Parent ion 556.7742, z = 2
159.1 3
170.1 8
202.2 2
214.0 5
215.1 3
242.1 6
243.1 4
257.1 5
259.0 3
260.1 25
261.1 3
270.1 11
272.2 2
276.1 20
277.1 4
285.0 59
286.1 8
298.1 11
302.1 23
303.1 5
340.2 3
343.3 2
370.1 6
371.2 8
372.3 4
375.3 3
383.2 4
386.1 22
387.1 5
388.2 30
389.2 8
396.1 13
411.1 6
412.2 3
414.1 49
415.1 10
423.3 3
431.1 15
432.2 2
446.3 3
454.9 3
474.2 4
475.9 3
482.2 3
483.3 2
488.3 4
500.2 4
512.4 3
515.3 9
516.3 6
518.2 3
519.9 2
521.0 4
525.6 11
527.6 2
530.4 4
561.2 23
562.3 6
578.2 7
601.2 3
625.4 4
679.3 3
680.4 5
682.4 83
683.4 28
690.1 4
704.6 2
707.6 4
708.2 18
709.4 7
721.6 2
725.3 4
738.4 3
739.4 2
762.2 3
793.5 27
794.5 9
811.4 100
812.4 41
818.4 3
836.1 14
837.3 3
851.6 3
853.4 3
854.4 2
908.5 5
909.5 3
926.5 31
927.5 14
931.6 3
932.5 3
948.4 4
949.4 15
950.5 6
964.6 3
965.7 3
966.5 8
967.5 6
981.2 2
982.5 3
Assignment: WDEFFQIK [0.99]
Modifications: none; Elemental formula: C55H73N11O14; Monoisotopic mass: 1111.5338 Da; Explained intensity: 49%; Cleavages seen: 6 of 7; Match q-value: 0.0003; Protein: Isoleucine--tRNA ligase (ileS, Q602B7); Species: Mesomycoplasma hyopneumoniae; Observed mass: 1111.534 Da
Explained peaks:
| m/z | ion |
|---|---|
| 260.1 | y2 |
| 302.1 | b2 |
| 371.2 | y3-17 |
| 388.2 | y3 |
| 389.2 | y3 iso1 |
| 431.1 | b3 |
| 432.2 | b3 iso1 |
| 578.2 | b4 |
| 682.4 | y5 |
| 683.4 | y5 iso1 |
| 725.3 | b5 |
| 793.5 | y6-18 |
| 794.5 | y6-18 iso1 |
| 811.4 | y6 |
| 812.4 | y6 iso1 |
| 853.4 | b6 |
| 908.5 | y7-18 |
| 926.5 | y7 |
| 927.5 | y7 iso1 |
| 948.4 | b7-18 |
| 949.4 | b7-17 |
| 950.5 | b7-17 iso1 |

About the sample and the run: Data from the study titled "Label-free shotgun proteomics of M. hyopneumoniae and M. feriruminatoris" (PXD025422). Species listed for the study: Mesomycoplasma hyopneumoniae 232 and Mycoplasma feriruminatoris. Conditions of this sample: strain: 232; material: cells; medium: Hayflick medium without glucose with 0.5% sodium pyruvate; time: 48 h growth. The proteins were cleaved with trypsin. Data were collected with CID fragmentation on LTQ Orbitrap Velos. MS2 resolution: low (0.5 m/z tolerance).